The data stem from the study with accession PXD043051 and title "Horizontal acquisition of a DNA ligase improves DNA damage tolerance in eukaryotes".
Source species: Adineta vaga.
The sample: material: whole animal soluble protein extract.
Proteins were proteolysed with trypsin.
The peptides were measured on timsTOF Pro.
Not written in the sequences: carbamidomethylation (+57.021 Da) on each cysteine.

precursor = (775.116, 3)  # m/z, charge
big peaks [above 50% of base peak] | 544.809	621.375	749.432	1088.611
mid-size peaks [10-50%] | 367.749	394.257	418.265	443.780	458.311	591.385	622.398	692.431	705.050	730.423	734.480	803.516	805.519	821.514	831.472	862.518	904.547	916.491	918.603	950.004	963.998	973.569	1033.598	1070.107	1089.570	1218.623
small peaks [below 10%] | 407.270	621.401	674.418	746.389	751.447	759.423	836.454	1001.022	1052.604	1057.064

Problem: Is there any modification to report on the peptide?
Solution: Negative.

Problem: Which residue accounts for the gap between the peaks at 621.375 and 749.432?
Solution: Measured gap 128.057 versus residue mass 128.059: a match to glutamine (Q).

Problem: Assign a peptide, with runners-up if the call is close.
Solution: LAPPLVTLLSTEPEIQYVALR
Confidence in the match: 0.99

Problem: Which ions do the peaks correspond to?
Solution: 458.311 [y4+], 544.809 [y9++], 591.385 [b6+], 621.375 [y5+], 621.401 [internal PPLVTL], 674.418 [b7-H2O+], 692.431 [b7+], 749.432 [y6+], 805.519 [b8+], 862.518 [y7+], 918.603 [b9+], 1070.107 [y19++], 1088.611 [y9+]

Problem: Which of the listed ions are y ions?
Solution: y4, y5, y6, y7, y9 and y19.